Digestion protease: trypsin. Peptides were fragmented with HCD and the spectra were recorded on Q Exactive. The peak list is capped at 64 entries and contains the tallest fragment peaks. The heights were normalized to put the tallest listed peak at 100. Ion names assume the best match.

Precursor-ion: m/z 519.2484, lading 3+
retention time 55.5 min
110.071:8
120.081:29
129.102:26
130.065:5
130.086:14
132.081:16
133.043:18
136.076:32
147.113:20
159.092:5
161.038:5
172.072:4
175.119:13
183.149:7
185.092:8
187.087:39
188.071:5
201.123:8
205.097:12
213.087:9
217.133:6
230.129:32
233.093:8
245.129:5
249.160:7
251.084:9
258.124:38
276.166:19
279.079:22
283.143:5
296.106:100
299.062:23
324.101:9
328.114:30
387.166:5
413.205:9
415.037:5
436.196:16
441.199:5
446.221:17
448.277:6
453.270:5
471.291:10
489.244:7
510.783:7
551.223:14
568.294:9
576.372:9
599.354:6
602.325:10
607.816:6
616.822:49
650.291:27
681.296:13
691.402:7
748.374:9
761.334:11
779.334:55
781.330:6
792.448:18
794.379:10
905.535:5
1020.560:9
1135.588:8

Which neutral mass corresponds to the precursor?
The value is 1554.723 Da, the product of (m/z − 1.00728) and 3.

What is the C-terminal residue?
K = lysine.

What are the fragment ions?
y(1) +K 147.11; y(4) +STL 448.28; y(5) +K 576.37; y(6) +D 691.40; y(7) +T 792.45; y(8) +I 905.54; y(8)++ 453.27; y(9) +D 1020.56; y(9)++ 510.78; y(10) +D 1135.59; y(10)++ 568.29; y(11)++ +P 616.82; b(2) +C[Carbamidomethyl]Y 324.10; y(1)-H2O 129.10; y(1)-NH3 130.09; y(11)-H2O++ 607.82; a(1) 133.04; a(2) 296.11; int PDD 328.11; int PDDI 441.20; immonium Y 136.08

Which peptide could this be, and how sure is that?
C[Carbamidomethyl]YPDDITDKSTLK (confident)

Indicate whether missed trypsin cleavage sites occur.
1 missed, following K9.

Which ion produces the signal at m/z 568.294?
Peak at m/z 568.294, assigned y(10)++: the last 10 residues (DDITDKSTLK), charge 2+.

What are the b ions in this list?
b2.

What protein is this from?
Opine dehydrogenase domain-containing protein (NEMVEDRAFT_v1g179381, A7RLH1), residues 287 to 299 (other genes whose proteins hold it: 1).